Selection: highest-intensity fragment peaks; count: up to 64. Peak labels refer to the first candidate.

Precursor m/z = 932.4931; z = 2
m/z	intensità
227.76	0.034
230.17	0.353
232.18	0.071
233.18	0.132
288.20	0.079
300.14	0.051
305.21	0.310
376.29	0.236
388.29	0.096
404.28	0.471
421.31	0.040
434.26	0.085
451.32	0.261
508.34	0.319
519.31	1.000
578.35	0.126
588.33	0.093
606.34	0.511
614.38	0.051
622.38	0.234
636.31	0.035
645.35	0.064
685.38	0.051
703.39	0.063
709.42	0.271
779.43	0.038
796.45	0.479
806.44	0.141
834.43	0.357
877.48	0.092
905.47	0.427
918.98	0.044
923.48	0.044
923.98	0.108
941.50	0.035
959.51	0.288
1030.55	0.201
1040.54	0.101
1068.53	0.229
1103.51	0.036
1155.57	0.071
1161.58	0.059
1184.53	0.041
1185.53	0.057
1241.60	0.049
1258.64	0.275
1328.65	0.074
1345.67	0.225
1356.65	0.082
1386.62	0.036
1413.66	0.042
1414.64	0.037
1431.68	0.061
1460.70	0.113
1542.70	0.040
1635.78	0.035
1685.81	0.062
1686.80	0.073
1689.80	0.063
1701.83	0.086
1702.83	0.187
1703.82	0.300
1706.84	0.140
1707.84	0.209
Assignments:
451.32  y1
508.34  y2
622.38  y3
709.42  y4
796.45  y5
959.51  y6
1030.55  y7
1161.58  y8
1258.64  y9
1345.67  y10
1460.70  y11
404.28  b1
519.31  b2
606.34  b3
703.39  b4
834.43  b5
905.47  b6
1068.53  b7
1155.57  b8
1356.65  b10
1413.66  b11
779.43  y5-NH3
941.50  y6-H2O
1328.65  y10-NH3
588.33  b3-H2O
685.38  b4-H2O
376.29  a1
578.35  a3
806.44  a5
877.48  a6
1040.54  a7
923.48  precursor-H2O 2+
923.98  precursor-NH3 2+
300.14  int PMA
305.21  tag ion
Match: [+304.2071]-VDSPMAYSSNGK[+304.2071], firm
Molecular formula: C68[13C]14H132N16[15N]4O26S; Precursor mass error: +1.2 ppm; Bond coverage: 11 of 11; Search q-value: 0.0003; Source protein: Occludin (OCLN, Q16625); Protein positions: 319-330; Species: Homo sapiens

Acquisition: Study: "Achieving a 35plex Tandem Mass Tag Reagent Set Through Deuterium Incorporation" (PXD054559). The sample comes from Homo sapiens. Conditions of this sample: material: cells. Proteins were proteolysed with trypsin. Ion dissociation was performed by HCD.